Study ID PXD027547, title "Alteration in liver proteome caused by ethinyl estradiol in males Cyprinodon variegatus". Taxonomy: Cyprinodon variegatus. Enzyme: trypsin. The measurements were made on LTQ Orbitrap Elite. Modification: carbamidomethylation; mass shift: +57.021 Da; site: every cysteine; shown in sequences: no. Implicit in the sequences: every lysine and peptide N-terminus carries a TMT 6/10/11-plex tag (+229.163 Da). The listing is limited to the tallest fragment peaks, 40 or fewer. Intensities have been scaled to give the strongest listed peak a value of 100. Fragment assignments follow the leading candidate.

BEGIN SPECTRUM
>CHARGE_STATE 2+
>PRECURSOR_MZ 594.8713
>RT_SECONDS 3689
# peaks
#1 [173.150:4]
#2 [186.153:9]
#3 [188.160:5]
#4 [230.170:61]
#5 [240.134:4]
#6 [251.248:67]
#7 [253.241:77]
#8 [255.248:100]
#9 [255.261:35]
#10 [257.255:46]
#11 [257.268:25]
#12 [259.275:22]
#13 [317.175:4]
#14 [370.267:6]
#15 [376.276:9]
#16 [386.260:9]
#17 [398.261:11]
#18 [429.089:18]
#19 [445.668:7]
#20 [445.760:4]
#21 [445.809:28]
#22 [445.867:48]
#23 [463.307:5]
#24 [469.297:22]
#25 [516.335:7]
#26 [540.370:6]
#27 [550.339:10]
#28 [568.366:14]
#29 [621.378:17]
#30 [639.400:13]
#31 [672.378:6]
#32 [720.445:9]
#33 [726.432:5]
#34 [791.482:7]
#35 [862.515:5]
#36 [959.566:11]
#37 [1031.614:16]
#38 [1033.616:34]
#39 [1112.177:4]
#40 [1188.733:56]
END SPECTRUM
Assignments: 376.276 [y1+ +K], 463.307 [y2+ +S], 550.339 [y3+ +S], 621.378 [y4+ +A], 720.445 [y5+ +V], 791.482 [y6+ +A], 862.515 [y7+ +A], 398.261 [b2+ +PA], 469.297 [b3+ +A], 568.366 [b4+ +V], 639.400 [b5+ +A], 726.432 [b6+ +S], 370.267 [a2+], 540.370 [a4+], 1188.733 [precursor+], 230.170 [tag ion]
Candidate sequences:
1) PAAVASSK [very strong]
PTMs: only the fixed ones
Molecular formula: C47[13C]8H95N11[15N]2O15
Calculated mass: 1187.7280 Da
Mass error: +0.1 ppm
Explained intensity: 30%
Bond coverage: 7 of 7
Precursor neutral mass: 1187.728 Da